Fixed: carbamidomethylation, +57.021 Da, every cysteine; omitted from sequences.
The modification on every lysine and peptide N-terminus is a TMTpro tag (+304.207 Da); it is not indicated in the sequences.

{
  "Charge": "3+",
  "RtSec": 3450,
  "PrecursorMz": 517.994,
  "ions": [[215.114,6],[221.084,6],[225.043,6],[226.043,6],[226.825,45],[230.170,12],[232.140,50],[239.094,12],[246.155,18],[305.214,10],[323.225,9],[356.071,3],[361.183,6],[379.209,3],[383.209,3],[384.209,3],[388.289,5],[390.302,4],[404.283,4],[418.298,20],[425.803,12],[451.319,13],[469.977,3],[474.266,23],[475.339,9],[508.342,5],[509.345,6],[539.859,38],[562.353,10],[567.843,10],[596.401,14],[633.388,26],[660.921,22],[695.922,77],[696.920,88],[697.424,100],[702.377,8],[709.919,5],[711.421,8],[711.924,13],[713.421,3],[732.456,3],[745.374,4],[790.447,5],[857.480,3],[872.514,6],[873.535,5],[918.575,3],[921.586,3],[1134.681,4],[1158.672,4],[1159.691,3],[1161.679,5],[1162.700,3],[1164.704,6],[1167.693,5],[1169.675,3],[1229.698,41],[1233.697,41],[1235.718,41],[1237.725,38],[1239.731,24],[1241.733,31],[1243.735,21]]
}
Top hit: IKVELEGR
Probability correct: 0.99
Also possible: none found
Modifications: only the fixed ones; Monoisotopic mass: 1550.9641 Da; Backbone bonds with an ion: 6 of 7; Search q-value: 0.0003; Organism: Bdellovibrio bacteriovorus
Assignments: y2 = 232.140 | y3 = 361.183 | y4 = 474.266 | y6 = 702.377 | y7 = 1134.681 | y7^2 = 567.843 | b1 = 418.298 | b2^2 = 425.803 | b3^2 = 475.339 | b4^2 = 539.859 | b5^2 = 596.401 | b6^2 = 660.921 | y2-NH3 = 215.114 | a1 = 390.302 | intact tag = 305.214

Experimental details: The material is from Bdellovibrio bacteriovorus HD100. Experimental condition: strain: HD100 and K-12 MG1655; material: cell pellet; genotype: wild type; medium: Ca/HEPES buffer. Proteins were cut into peptides with trypsin. Run on Orbitrap Fusion Lumos.